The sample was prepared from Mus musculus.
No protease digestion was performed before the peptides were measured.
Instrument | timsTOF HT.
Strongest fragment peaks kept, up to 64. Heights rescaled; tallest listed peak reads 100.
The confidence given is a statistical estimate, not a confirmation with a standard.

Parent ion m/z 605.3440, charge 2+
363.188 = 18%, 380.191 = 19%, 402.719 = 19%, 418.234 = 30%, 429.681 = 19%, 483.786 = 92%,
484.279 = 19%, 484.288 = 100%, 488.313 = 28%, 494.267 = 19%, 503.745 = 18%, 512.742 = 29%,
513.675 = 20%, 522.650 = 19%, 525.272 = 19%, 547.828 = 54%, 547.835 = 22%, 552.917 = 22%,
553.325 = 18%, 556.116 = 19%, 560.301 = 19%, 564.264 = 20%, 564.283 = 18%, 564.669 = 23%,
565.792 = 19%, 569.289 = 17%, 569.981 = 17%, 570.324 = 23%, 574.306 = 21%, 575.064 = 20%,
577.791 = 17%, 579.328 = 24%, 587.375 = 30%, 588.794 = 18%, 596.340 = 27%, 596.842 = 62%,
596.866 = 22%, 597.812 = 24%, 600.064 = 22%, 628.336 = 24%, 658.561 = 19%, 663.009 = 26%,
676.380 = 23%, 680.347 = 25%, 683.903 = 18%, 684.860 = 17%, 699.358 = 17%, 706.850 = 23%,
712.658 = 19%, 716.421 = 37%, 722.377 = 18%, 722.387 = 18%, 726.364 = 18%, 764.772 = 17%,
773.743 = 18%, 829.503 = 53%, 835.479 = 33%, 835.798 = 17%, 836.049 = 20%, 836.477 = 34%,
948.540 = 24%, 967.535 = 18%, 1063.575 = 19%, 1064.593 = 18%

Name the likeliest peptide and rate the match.
DKHIEVLIDK (confidence 99%)

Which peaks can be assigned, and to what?
488.313	y4
587.375	y5
716.421	y6
829.503	y7
483.786	y8++
547.835	y9++
494.267	b4
722.387	b6
835.479	b7
418.234	b7++
948.540	b8
1063.575	b9
596.340	p-H2O++
596.842	p-NH3++
380.191	int(HIE)
484.288	y8++ iso1
836.477	b7 iso1

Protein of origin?
Sterol carrier protein 2 (Scp2, P32020), residues 141 to 150.

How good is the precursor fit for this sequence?
We calculate m/z 605.3455, so the error is -2.5 ppm.

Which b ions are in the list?
b4, b6, b7, b8 and b9.